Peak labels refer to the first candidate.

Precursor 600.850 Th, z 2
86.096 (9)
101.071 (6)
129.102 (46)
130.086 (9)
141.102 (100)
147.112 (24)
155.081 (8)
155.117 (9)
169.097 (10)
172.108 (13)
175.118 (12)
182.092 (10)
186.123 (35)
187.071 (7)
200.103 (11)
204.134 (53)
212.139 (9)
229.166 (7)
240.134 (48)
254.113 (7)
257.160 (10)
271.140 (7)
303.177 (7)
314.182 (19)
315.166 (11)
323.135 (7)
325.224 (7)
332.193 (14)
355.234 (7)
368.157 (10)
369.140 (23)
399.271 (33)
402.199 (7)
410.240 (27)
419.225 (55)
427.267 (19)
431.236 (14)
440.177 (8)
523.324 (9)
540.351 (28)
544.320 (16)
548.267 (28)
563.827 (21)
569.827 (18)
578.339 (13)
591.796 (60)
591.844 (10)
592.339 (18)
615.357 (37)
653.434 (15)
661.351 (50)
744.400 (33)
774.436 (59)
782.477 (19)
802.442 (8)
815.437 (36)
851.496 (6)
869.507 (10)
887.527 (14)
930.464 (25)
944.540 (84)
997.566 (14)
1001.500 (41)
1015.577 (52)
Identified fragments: [(147.112, "y1"), (204.134, "y2"), (332.193, "y3"), (419.225, "y4"), (548.267, "y5"), (661.351, "y6"), (774.436, "y7"), (887.527, "y8"), (944.540, "y9"), (1015.577, "y10"), (257.160, "b2"), (314.182, "b3"), (427.267, "b4"), (540.351, "b5"), (653.434, "b6"), (782.477, "b7"), (869.507, "b8"), (997.566, "b9"), (129.102, "y1-H2O"), (130.086, "y1-NH3"), (186.123, "y2-H2O"), (315.166, "y3-NH3"), (402.199, "y4-NH3"), (240.134, "b2-NH3"), (410.240, "b4-NH3"), (523.324, "b5-NH3"), (851.496, "b8-H2O"), (229.166, "a2"), (399.271, "a4"), (591.844, "p-H2O^2+"), (592.339, "p-NH3^2+"), (355.234, "internal-AGII"), (86.096, "immonium L/I"), (101.071, "immonium Q")]
Potential peptides:
- K[Carbamidomethyl]AGIILESQGK | 55%
- [Carbamidomethyl]-KAGIILESQGK | 30%
Same sequence; the site is what is uncertain.
Neutral mass: 1199.685 Da

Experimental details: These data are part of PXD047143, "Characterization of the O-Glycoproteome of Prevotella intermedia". The sample was obtained from Prevotella intermedia ATCC 25611 = DSM 20706. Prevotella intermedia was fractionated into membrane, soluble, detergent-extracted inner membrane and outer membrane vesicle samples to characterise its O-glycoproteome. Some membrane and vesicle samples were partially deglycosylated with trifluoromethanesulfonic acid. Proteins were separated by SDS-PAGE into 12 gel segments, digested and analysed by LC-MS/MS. Experimental condition: strain: ATCC 25611. Digested with trypsin. The instrument in this experiment was Orbitrap Fusion Lumos.